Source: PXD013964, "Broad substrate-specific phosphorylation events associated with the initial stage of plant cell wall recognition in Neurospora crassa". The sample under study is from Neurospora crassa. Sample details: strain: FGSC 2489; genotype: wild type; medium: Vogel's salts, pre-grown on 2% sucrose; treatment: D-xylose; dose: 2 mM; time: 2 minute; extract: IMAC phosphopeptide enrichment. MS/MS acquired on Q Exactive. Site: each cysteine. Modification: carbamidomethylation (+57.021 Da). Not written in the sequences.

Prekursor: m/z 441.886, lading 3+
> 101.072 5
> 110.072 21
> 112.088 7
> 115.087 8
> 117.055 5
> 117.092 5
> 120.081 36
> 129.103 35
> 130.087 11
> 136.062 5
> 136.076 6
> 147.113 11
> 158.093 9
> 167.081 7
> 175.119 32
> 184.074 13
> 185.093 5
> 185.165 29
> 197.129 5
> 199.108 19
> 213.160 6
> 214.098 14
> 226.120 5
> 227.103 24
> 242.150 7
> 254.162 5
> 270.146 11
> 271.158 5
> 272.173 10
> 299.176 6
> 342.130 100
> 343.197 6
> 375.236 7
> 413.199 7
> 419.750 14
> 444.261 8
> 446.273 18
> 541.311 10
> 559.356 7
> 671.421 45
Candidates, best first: no confident match
Measured neutral mass: 1322.636 Da